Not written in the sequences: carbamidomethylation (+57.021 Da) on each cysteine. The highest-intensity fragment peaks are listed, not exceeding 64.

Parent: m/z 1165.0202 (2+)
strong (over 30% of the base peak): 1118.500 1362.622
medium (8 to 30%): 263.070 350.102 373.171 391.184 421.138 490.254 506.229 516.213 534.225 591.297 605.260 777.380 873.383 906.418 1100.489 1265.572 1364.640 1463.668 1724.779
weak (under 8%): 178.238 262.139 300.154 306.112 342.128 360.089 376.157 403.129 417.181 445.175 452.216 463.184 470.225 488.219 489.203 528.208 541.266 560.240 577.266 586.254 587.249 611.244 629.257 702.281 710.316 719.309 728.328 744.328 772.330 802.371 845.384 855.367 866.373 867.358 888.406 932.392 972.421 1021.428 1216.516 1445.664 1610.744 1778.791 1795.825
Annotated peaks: y2+ 262.139; y3+ 391.184; y4+ 490.254; y5+ 591.297; y6+ 777.380; y7+ 906.418; y9+ 1118.500; y10+ 1265.572; y11+ 1362.622; y12+ 1463.668; y13+ 1610.744; y14+ 1724.779; y15+ 1795.825; b3+ 306.112; b4+ 421.138; b5+ 534.225; b6+ 605.260; b7+ 719.309; b8+ 866.373; y3-H2O+ 373.171; y7-H2O+ 888.406; y9-H2O+ 1100.489; y12-H2O+ 1445.664; y15-NH3+ 1778.791; b4-H2O+ 403.129; b5-CH4SO+ 470.225; b5-H2O+ 516.213; b6-CH4SO+ 541.266; b6-H2O+ 587.249; b7-NH3+ 702.281; b8-CH4SO+ 802.371; a5+ 506.229; a6+ 577.266; M[Oxidation]D internal 263.070; DLA internal 300.154; PDE internal 342.128; SM[Oxidation]D internal 350.102; M[Oxidation]DL internal 376.157; SM[Oxidation]DL internal 463.184; PDEW internal 528.208; PFPDE internal 586.254; PDEWT internal 629.257; PDEWTV internal 728.328; PFPDEW internal 772.330
ID: ASM[Oxidation]DLANFTPFPDEWTVEDK (high)
Monoisotopic mass: 2328.0256 Da; Mass error: +0.1 ppm; Backbone bonds with an ion: 15 of 19; Order not fixed by the main ion series: A1-M3, P12-D13, D19-K20

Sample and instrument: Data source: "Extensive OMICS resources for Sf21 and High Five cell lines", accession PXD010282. Organisms in this study: Spodoptera frugiperda and Trichoplusia ni. The peptides result from digestion with trypsin. Fragments with a clear isotope pattern were recalculated as singly charged ions.